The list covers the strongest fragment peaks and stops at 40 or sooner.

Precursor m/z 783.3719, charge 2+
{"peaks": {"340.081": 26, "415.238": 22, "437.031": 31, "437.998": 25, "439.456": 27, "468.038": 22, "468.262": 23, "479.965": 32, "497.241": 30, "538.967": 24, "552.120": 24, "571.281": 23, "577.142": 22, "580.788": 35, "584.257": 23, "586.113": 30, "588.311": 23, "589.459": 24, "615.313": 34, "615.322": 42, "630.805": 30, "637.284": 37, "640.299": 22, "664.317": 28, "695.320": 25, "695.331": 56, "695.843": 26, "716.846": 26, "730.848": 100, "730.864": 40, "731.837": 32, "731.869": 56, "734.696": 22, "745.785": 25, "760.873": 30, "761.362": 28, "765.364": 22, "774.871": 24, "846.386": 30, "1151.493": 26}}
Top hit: ASQKAESEAKETEAS
Est. probability: 0.99
Error: +4.8 ppm
Explained intensity: 32%
Bond coverage: 7 of 14
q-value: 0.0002
Protein match: Small ribosomal subunit protein bS16m (Mrps16, Q9CPX7)
Protein positions: 121-135
Organism: Mus musculus
Neutral mass: 1564.729 Da
Annotated peaks: 730.848 b14^2, 695.331 b13^2, 615.313 b6, 846.386 y8-18, 630.805 b12^2, 664.317 y6, 1151.493 y11, 468.262 b5-18, 571.281 b11-18^2, 640.299 y12^2, 415.238 b4

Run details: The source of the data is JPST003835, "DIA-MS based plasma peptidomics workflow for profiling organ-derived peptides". Organism(s): Mus musculus. Recorded for this sample: material: liver; extract: endogenous peptide extract. No protease was added before measurement. The experiment used timsTOF HT as its mass spectrometer.